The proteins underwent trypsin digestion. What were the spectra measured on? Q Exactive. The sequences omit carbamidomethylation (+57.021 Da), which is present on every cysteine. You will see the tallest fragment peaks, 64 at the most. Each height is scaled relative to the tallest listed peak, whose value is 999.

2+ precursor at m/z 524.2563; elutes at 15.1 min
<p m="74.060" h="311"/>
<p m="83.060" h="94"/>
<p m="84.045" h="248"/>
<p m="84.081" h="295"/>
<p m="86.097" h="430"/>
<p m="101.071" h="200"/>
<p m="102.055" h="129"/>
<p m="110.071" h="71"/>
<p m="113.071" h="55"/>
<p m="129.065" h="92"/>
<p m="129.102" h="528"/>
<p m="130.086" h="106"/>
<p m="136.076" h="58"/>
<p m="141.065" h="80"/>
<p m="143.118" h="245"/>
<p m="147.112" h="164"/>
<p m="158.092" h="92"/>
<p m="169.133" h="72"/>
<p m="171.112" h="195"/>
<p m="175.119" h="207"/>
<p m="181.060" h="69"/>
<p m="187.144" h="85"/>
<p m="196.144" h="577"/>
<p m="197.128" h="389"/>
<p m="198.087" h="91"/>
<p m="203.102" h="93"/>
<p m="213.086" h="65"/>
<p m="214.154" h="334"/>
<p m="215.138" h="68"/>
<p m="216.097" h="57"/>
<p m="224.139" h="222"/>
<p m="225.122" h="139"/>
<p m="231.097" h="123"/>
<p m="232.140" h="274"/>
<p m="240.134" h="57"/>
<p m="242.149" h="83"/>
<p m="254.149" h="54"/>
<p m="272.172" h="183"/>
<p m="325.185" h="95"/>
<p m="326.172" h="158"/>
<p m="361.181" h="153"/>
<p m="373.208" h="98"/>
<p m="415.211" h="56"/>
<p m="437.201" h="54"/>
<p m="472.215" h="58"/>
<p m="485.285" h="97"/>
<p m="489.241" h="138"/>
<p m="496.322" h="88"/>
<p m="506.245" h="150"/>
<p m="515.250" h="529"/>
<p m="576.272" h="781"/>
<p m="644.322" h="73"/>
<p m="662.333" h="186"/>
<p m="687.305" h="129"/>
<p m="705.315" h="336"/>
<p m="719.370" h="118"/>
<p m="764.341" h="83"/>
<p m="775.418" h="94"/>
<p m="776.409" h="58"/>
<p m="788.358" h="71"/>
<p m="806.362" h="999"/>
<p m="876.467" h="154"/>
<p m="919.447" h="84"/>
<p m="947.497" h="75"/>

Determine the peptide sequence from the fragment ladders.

Precursor m/z 524.2563, charge 2+, neutral mass 1046.498 Da.

y series, reading in from the C-terminus, initial value water plus a proton (19.018):
y1 175.119: +156.101 = R
y2 232.140: +57.021 = G
y3 361.181: +129.041 = E
y4 489.241: +128.060 = Q
y5 576.272: +87.031 = S
y6 705.315: +129.043 = E
y7 806.362: +101.047 = T
y8 919.447: +113.085 = L/I
From the last y ion to the whole peptide (MH+): 128.06 = Q

So the match is QLTESQEGR, and its mass works out to 1046.499 Da. The steps do not tell L from I, so the letters chosen there are not shown by the ladders.

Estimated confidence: secure
Ions assigned: immonium T (74.06); immonium E-H2O (84.05); immonium L/I (86.10); a1 (101.07); immonium E (102.06); y1-NH3 (158.09); y1 (175.12); int. LT-CO (187.14); int. LT-H2O (197.13); int. SQ-H2O (198.09); int. TE-CO (203.10); int. TE-H2O (213.09); a2 (214.15); int. LT (215.14); int. SQ (216.10); b2-H2O (224.14); b2-NH3 (225.12); int. TE (231.10); y2 (232.14); b2 (242.15); b3-H2O (325.19); b3-NH3 (326.17); y3 (361.18); y4-NH3 (472.22); y4 (489.24); p-H2O++ (515.25); y5 (576.27); y6-H2O (687.31); y6 (705.32); y7-H2O (788.36); y7 (806.36); y8 (919.45)